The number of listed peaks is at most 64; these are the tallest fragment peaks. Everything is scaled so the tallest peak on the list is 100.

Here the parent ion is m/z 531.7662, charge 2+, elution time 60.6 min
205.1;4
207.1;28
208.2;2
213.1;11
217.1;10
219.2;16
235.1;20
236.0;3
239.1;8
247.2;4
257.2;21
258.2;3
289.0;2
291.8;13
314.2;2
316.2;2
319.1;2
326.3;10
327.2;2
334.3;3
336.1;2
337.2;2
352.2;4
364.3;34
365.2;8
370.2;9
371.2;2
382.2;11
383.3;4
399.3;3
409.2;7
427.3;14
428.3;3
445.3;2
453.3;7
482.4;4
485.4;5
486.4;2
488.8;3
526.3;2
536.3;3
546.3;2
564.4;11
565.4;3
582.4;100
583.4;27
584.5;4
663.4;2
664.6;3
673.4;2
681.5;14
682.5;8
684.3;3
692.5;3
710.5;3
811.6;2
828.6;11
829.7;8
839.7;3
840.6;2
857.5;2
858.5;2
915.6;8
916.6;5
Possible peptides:
1. FSFVPDLTH: 99%
Calculated monoisotopic mass: 1061.5182 Da | Precursor error: -0.3 ppm | Source protein: Clathrin heavy chain 2 (CHC2, Q0WLB5) | Position in protein: 795-803 | Peptide ends: one end was not made by the enzyme | Order not fixed by the main ion series: T8-H9
Explained peaks:
205.1;4 "n/a"
207.1;28 "a2"
208.2;2 "n/a"
213.1;11 "n/a"
217.1;10 "b2-18"
219.2;16 "n/a"
235.1;20 "b2"
236.0;3 "n/a"
239.1;8 "y2-18"
247.2;4 "n/a"
257.2;21 "y2"
258.2;3 "n/a"
289.0;2 "n/a"
291.8;13 "y5(2+)"
314.2;2 "n/a"
316.2;2 "n/a"
319.1;2 "n/a"
326.3;10 "n/a"
327.2;2 "n/a"
334.3;3 "n/a"
336.1;2 "n/a"
337.2;2 "n/a"
352.2;4 "n/a"
364.3;34 "b3-18"
365.2;8 "b3-18 iso1"
370.2;9 "y3"
371.2;2 "y3 iso1"
382.2;11 "b3"
383.3;4 "b3 iso1"
399.3;3 "n/a"
409.2;7 "n/a"
427.3;14 "n/a"
428.3;3 "n/a"
445.3;2 "n/a"
453.3;7 "a4"
482.4;4 "n/a"
485.4;5 "y4"
486.4;2 "y4 iso1"
488.8;3 "n/a"
526.3;2 "n/a"
536.3;3 "n/a"
546.3;2 "n/a"
564.4;11 "y5-18"
565.4;3 "y5-18 iso1"
582.4;100 "y5"
583.4;27 "y5 iso1"
584.5;4 "n/a"
663.4;2 "y6-18"
664.6;3 "n/a"
673.4;2 "n/a"
681.5;14 "y6"
682.5;8 "y6 iso1"
684.3;3 "n/a"
692.5;3 "n/a"
710.5;3 "n/a"
811.6;2 "n/a"
828.6;11 "y7"
829.7;8 "y7 iso1"
839.7;3 "n/a"
840.6;2 "n/a"
857.5;2 "n/a"
858.5;2 "n/a"
915.6;8 "y8"
916.6;5 "y8 iso1"

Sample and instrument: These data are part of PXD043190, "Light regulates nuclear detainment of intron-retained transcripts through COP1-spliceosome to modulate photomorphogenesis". The sample comes from Arabidopsis thaliana. Cleaved with trypsin. The peptide ions were fragmented by HCD; the mass spectrometer was Orbitrap Fusion. MS2 resolution: low (0.5 m/z tolerance).